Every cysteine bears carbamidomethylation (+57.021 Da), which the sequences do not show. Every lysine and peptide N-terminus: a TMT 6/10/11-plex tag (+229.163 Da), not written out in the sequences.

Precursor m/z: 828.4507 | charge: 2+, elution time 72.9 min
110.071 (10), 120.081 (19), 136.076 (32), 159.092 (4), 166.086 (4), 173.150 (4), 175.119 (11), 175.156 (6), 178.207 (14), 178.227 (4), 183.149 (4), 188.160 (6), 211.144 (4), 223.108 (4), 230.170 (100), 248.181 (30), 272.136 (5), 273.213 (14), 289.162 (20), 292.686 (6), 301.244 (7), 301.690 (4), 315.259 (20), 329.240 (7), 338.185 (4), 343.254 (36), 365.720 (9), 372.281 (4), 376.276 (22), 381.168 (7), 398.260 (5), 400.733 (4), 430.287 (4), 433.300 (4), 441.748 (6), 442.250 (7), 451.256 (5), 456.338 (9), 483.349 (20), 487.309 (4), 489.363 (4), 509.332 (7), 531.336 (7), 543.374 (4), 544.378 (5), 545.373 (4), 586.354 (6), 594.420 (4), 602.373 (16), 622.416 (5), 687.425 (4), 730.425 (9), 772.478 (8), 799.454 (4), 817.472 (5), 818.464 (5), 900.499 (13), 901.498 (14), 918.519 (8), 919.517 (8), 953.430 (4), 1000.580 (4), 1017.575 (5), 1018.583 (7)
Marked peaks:
- 230.17: intact tag
- 343.25: b1
- 315.26: a1
- 120.08: Imm-F
- 602.37: b4
- 901.50: b7-NH3
- 900.50: b7-H2O
- 730.43: b5
- 919.52: b7 M+1
- 918.52: b7
- 531.34: b3
- 817.47: b6
- 1017.58: b8
- 799.45: b6-H2O
- 223.11: y2
- 430.29: b2
- 166.09: y1
Call: LSTAQSTVLMATGF
How sure: very strong
PTMs: only the fixed ones; Calculated mass: 1654.8803 Da; Precursor mass error: +4.0 ppm; Share of listed intensity explained: 43%; Taxon: Mus musculus; Precursor neutral mass: 1654.887 Da; Termini: one end was not made by the enzyme; Order not shown by the fragments: L9-T12

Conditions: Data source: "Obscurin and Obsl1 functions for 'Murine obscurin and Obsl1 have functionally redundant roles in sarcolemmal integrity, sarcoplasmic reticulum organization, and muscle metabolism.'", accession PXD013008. The sample originates from Mus musculus. Recorded for this sample: run type: fraction series; material: soleus muscle. The protease here was trypsin. The instrument in this experiment was LTQ Orbitrap Elite; ions were fragmented by HCD.